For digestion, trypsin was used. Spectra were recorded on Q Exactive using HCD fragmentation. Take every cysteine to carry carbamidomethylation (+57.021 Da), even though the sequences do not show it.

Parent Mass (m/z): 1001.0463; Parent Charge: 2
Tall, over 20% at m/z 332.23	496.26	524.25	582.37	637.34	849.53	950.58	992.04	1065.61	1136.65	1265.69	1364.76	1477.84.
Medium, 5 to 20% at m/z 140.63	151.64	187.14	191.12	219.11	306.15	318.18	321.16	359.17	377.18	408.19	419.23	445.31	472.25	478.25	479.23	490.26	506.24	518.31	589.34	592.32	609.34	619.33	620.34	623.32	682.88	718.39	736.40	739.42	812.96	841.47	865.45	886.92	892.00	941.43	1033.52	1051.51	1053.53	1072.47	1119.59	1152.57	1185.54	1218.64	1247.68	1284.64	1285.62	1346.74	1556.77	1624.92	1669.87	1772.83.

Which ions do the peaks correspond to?
191.12 [a2] | 219.11 [b2] | 306.15 [int(FTG)] | 318.18 [int(GFI)] | 332.23 [y3] | 359.17 [b4-H2O] | 377.18 [b4] | 419.23 [int(TGFI)] | 445.31 [y4] | 496.26 [a5] | 506.24 [b5-H2O] | 518.31 [int(PGIHI)] | 524.25 [b5] | 582.37 [y5] | 609.34 [a6] | 619.33 [b6-H2O] | 637.34 [b6] | 682.88 [y13 2+] | 718.39 [b7-H2O] | 736.40 [b7] | 739.42 [y14 2+] | 812.96 [y15 2+] | 841.47 [y16 2+] | 849.53 [y8] | 865.45 [b8] | 892.00 [y17 2+] | 950.58 [y9] | 992.04 [precursor-H2O 2+] | 1051.51 [b10] | 1065.61 [y10] | 1136.65 [y11] | 1152.57 [b11] | 1247.68 [y12-H2O] | 1265.69 [y12] | 1346.74 [y13-H2O] | 1364.76 [y13] | 1477.84 [y14] | 1556.77 [b15] | 1624.92 [y15] | 1669.87 [b16]

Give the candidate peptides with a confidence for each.
AFTGFIVEADTPGIHIGKK (confidence 0.99)

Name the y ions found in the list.
y3, y4, y5, y8, y9, y10, y11, y12, y13, y14, y15, y16 and y17.

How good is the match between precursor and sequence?
The mass error is +2.5 ppm, as the calculated m/z is 1001.0438.

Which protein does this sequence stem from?
Medium-chain specific acyl-CoA dehydrogenase, mitochondrial (Acadm, P45952), residues 218 to 236.